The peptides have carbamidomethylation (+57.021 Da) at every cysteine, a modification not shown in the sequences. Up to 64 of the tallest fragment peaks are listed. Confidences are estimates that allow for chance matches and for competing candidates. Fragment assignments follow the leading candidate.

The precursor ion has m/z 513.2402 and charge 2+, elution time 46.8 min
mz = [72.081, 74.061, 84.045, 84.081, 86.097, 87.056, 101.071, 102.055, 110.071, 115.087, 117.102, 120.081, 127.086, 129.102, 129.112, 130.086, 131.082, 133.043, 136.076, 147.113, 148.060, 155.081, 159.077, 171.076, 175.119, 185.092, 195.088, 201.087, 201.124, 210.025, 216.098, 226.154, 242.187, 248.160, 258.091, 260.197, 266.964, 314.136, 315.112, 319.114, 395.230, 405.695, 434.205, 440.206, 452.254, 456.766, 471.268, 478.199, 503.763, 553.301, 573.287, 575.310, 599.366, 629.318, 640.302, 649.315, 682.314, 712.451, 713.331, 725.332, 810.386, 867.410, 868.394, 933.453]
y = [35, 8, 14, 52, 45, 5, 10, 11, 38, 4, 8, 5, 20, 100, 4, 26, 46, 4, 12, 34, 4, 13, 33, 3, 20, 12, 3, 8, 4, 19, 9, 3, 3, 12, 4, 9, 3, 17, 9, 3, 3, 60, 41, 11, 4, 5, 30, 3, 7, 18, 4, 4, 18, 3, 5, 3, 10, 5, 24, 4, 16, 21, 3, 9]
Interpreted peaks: 129.10 [y1-H2O]; 405.70 [y7++]; 84.08 [Imm-K-NH3]; 131.08 [a2]; 434.21 [y8++]; 147.11 [y1]; 159.08 [b2]; 130.09 [y1-NH3]; 713.33 [y6]; 867.41 [y8]; 553.30 [y5]; 810.39 [y7]; 248.16 [y2]; 216.10 [b3]; 315.11 [int. GPC]; 74.06 [Imm-T]; 120.08 [Imm-F]; 133.04 [Imm-C(cam)]; 452.25 [y4]; 395.23 [y3]
Likeliest peptide: SAGPCTGFTK (0.99)
Precursor mass error: +1.0 ppm; Explained intensity: 53%; Bonds covered: 8 of 9; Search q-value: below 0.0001; Species: Drosophila melanogaster; Observed mass: 1024.466 Da; Residues the ladder does not order: S1-A2

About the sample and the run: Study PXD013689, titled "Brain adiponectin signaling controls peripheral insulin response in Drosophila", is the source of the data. Species of origin: Drosophila melanogaster. Sample details: material: whole larvae lysate; extract: anti-Myc immunoprecipitation. Peptides were generated by digestion with trypsin. Instrument of acquisition: Q Exactive.